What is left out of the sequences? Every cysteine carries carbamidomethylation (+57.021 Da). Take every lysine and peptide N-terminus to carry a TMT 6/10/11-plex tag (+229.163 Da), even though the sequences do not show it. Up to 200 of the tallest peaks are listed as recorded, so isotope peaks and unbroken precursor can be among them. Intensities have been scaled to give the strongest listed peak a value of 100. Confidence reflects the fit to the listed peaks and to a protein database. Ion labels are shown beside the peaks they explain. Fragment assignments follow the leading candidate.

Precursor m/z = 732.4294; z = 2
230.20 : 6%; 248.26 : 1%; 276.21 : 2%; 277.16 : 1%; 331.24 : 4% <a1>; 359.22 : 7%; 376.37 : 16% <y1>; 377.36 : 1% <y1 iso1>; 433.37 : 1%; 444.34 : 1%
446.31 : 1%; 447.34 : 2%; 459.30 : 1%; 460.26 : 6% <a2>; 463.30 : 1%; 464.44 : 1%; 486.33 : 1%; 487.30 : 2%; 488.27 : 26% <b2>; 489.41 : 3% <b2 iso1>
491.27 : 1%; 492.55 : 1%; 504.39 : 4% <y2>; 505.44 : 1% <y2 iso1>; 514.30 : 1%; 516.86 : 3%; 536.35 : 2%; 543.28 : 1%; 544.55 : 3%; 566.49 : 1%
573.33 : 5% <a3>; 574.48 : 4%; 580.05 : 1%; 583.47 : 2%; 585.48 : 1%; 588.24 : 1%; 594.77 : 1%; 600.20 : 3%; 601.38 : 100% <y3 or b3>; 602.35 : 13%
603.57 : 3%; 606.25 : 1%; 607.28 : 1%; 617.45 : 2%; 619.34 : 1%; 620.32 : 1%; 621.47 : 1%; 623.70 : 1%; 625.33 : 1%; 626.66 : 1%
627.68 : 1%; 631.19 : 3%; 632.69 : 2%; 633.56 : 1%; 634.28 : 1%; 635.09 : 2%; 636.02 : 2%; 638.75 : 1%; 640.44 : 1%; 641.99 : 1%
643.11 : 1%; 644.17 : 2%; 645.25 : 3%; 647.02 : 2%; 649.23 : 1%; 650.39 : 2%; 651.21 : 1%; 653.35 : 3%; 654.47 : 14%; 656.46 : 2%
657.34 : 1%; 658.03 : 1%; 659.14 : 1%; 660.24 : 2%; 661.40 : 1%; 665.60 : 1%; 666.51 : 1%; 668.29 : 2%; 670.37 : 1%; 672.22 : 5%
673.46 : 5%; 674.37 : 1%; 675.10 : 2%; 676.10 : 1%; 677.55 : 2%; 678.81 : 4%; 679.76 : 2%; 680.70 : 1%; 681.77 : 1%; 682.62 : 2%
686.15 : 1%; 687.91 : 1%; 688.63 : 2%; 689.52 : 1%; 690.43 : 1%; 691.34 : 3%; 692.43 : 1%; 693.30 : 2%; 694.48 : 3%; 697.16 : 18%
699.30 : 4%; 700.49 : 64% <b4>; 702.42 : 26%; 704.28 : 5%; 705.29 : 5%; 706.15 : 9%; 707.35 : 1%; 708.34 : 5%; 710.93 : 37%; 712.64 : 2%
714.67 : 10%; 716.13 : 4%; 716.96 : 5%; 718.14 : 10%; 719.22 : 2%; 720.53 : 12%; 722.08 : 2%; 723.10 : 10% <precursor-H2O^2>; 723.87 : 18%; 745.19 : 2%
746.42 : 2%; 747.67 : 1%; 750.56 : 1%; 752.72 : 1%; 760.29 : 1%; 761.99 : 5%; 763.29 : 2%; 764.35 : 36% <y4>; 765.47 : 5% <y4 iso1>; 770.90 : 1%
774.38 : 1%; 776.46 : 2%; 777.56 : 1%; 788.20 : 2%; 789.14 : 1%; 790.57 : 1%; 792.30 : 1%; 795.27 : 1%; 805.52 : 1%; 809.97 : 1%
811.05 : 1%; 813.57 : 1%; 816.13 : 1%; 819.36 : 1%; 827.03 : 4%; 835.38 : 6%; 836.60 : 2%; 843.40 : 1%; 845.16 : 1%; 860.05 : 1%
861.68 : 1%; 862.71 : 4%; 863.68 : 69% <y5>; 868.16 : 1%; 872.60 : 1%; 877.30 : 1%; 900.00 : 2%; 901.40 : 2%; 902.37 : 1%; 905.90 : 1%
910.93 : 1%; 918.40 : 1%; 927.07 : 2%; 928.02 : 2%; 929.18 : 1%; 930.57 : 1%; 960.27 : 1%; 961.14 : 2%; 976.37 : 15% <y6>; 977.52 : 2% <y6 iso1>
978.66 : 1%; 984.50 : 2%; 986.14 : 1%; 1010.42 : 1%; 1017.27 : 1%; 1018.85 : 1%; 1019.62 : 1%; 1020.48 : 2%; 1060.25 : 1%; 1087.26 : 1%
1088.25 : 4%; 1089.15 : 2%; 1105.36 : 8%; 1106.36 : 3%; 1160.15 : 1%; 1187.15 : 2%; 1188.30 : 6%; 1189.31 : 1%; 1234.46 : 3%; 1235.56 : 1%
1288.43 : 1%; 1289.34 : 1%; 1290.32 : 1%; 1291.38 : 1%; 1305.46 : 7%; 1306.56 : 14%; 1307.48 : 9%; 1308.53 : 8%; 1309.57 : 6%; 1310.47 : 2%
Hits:
1) EEIVYPQK | 99%
Modifications: only the fixed ones; Elemental formula: C62[13C]8H112N12[15N]2O19; Calculated monoisotopic mass: 1462.8437 Da; Mass error: +0.4 ppm; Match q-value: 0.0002; Observed mass: 1462.844 Da; Order taken from the database: E1-E2, Y5-P6

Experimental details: Taxon: Homo sapiens. Recorded for this sample: run type: fraction series; material: hiPSC-derived pancreatic endocrine cells and adult pancreatic islets (mixed in TMT pool); extract: basic pH reversed-phase peptide fraction. Peptides were produced with trypsin as the protease. Instrument: Orbitrap Fusion (fragmentation by CID). Fragment m/z values are accurate only to about 0.5.